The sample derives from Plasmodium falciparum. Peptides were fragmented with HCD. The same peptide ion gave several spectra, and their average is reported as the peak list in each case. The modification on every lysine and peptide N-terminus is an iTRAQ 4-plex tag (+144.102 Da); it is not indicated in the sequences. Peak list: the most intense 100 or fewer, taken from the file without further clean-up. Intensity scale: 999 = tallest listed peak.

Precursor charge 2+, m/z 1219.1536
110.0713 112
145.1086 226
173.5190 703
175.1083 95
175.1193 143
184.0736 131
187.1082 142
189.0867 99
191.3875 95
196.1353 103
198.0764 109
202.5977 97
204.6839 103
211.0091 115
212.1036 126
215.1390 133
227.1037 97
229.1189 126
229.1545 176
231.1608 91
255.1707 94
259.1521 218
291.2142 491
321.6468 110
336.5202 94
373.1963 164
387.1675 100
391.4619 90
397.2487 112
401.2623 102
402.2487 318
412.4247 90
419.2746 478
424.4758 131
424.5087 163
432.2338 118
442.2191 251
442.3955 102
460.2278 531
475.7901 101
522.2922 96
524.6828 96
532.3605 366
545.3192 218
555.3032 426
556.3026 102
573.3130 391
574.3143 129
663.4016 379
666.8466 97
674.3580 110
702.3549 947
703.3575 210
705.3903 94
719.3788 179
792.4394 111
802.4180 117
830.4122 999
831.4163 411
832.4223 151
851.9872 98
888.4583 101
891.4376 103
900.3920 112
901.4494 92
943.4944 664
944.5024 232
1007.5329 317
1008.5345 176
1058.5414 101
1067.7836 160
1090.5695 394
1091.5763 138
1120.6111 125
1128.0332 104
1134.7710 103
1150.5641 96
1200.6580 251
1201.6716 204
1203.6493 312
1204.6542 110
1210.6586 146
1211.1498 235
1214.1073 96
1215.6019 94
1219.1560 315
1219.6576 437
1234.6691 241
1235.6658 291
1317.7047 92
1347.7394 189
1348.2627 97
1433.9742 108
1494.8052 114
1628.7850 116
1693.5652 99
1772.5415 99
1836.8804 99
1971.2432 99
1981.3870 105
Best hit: NNSLEQLFINITNEMLQK
Confidence: 0.99
PTMs: only the fixed ones | Calculated mass: 2436.2926 Da | Share of listed intensity explained: 65% | Bond coverage: 16 of 17 | Source protein: Myosin-A (MyoA, Q8IDR3) | Residues: 478-495 | Species: Plasmodium falciparum | Residues whose order the peaks leave open: T12-N13
Peaks accounted for: 145.11 is cleaved tag | 215.14 is internal-IT | 231.16 is a1 | 259.15 is b1 | 291.21 is y1 | 373.20 is b2 | 401.26 is y2-H2O | 402.25 is y2-NH3 | 419.27 is y2 | 432.23 is a3 | 442.22 is b3-H2O | 460.23 is b3 | 532.36 is y3 | 545.32 is a4 | 555.30 is b4-H2O | 556.30 is b4-H2O iso1 | 573.31 is b4 | 574.31 is b4 iso1 | 663.40 is y4 | 674.36 is a5 | 702.35 is b5 | 703.36 is b5 iso1 | 792.44 is y5 | 802.42 is a6 | 830.41 is b6 | 831.42 is b6 iso1 | 832.42 is b6 iso2 | 888.46 is y6-H2O | 943.49 is b7 | 944.50 is b7 iso1 | 1007.53 is y7 | 1008.53 is y7 iso1 | 1090.57 is b8 | 1091.58 is b8 iso1 | 1120.61 is y8 | 1203.65 is b9 | 1204.65 is b9 iso1 | 1210.66 is p-NH3++ | 1211.15 is p-NH3++ iso1 | 1219.16 is p++ | 1219.66 is p++ iso1 | 1234.67 is y9 | 1235.67 is y9 iso1 | 1317.70 is b10 | 1347.74 is y10 | 1494.81 is y11